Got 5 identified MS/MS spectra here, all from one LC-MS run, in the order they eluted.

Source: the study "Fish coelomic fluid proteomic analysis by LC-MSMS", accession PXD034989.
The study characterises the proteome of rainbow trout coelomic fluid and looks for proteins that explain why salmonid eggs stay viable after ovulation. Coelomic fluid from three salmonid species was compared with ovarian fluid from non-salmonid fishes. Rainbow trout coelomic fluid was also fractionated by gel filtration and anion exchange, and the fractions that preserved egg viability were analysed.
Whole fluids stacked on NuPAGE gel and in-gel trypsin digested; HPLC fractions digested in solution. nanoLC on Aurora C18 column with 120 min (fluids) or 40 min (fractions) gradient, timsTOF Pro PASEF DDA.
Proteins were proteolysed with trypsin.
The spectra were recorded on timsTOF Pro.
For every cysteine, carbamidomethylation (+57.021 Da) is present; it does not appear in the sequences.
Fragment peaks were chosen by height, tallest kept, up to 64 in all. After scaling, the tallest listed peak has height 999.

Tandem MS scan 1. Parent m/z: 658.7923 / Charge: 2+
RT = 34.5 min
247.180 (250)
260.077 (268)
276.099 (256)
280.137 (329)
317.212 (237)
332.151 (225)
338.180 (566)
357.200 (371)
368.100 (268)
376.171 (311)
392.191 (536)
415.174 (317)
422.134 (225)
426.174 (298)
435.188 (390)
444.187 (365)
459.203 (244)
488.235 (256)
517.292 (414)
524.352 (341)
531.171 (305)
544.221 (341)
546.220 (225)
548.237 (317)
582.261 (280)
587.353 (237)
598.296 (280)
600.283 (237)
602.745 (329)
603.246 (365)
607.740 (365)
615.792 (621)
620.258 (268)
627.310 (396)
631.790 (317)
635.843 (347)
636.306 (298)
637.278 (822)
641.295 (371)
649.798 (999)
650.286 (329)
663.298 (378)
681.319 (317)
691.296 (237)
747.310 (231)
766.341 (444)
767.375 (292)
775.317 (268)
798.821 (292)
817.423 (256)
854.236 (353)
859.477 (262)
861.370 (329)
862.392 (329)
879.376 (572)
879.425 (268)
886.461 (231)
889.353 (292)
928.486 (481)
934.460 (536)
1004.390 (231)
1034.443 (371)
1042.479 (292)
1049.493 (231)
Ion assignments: 392.191 y3 +NMK, 637.278 y5 +MN, 276.099 b2 +QM[+15.9949], 620.258 y5-NH3, 422.134 b3-NH3, 649.798 p-H2O(2+), 650.286 p-NH3(2+)
Peptide matches:
#1 QM[+15.9949]YLQMNNMK (probable, 90%)

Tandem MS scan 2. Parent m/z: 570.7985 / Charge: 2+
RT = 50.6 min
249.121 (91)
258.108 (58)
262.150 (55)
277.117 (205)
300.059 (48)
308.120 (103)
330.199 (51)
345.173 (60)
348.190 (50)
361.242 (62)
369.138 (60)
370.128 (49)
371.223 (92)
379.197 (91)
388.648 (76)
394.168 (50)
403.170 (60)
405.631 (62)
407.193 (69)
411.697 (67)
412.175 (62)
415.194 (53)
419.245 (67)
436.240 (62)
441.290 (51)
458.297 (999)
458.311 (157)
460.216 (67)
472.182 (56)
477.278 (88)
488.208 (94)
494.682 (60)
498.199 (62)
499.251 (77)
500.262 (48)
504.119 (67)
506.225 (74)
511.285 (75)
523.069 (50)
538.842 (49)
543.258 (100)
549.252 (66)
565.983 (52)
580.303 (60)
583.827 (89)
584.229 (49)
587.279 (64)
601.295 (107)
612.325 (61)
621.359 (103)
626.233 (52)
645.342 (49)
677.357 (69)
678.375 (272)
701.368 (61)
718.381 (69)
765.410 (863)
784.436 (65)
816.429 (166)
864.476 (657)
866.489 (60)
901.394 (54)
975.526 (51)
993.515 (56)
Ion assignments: 361.242 y3 +TIK, 458.297 y4 +P, 621.359 y5 +Y, 678.375 y6 +G, 765.410 y7 +S, 864.476 y8 +V, 993.515 y9 +E, 277.117 b2 +FE, 249.121 a2, 348.190 a3, 308.120 int. SGY, 407.193 int. VSGY
Peptide matches:
#1 FEVSGYPTIK (confident, 99%)

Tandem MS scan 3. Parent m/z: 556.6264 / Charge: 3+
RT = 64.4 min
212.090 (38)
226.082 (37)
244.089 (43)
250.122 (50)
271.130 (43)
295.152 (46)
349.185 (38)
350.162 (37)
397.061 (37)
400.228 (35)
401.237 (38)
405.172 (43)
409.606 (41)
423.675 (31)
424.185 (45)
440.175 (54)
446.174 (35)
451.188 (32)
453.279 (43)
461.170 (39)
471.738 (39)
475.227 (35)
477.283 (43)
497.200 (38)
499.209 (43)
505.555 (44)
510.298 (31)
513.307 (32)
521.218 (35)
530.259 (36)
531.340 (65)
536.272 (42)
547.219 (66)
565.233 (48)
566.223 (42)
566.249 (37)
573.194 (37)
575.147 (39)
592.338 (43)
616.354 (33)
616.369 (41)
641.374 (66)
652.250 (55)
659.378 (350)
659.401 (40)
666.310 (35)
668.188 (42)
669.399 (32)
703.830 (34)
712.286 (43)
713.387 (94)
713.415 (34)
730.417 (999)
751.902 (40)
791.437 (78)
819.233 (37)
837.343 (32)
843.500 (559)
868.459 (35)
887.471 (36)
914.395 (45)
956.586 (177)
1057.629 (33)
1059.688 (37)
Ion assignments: 659.378 y5, 730.417 y6 +A, 843.500 y7 +I, 956.586 y8 +L, 1057.629 y9 +T, 497.200 b4, 712.286 b6 +NT, 400.228 y3-NH3, 513.307 y4-NH3, 641.374 y5-H2O, 713.387 y6-NH3, 751.902 y13-H2O(2+)
Peptide matches:
#1 FGYENTLIAEINKR (probable, 90%)

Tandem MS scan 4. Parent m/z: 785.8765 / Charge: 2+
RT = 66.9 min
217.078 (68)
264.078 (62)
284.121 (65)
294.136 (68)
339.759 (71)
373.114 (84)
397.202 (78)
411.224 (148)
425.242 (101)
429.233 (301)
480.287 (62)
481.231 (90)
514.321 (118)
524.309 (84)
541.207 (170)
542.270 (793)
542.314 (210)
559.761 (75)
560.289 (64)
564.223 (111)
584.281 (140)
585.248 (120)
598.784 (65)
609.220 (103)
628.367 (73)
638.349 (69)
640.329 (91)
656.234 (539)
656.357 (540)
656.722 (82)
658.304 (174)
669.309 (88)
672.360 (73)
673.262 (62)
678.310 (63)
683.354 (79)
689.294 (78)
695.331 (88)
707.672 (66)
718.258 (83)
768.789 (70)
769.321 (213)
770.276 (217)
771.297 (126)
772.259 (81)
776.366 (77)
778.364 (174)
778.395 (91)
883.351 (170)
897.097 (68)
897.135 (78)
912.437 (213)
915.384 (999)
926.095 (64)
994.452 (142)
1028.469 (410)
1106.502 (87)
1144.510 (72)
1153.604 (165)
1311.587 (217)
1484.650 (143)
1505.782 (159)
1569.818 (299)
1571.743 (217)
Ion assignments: 658.304 y6, 915.384 y8 +PC, 429.233 b4, 542.314 b5 +I, 656.357 b6 +N, 1028.469 b9 +PCD, 1311.587 b12 +PAD, 411.224 b4-H2O, 524.309 b5-H2O, 638.349 b6-H2O, 514.321 a5, 628.367 a6, 284.121 int. DPA, 373.114 int. PCD, 541.207 int. PCDPA, 656.234 int. PCDPAD
Peptide matches:
#1 LVSEINPCDPADLQ (probable, 90%)

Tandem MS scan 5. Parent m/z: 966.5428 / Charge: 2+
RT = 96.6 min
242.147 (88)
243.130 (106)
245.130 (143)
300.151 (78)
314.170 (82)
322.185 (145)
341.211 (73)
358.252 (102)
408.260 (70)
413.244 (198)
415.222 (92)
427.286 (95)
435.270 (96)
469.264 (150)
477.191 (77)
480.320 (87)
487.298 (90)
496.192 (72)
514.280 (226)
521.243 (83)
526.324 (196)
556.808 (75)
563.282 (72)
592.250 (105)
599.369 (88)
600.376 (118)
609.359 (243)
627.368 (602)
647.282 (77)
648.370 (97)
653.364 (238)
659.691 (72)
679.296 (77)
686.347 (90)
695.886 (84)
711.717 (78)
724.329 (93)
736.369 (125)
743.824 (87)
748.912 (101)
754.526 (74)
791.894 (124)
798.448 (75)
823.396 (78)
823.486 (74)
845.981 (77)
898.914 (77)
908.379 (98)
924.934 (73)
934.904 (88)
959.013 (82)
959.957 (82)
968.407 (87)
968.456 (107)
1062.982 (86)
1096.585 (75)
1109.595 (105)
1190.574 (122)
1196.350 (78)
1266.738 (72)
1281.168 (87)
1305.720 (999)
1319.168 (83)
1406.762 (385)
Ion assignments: 322.185 y2 +FR, 435.270 y3 +L, 1109.595 y9, 1305.720 y11 +PV, 653.364 y11(2+), 1406.762 y12 +T, 243.130 b2 +LE, 314.170 b3 +A, 413.244 b4 +V, 526.324 b5 +I, 627.368 b6 +T, 823.486 b8 +PV, 609.359 b6-H2O
Peptide matches:
#1 LEAVITPVSPDVLYLFR (confident, 99%)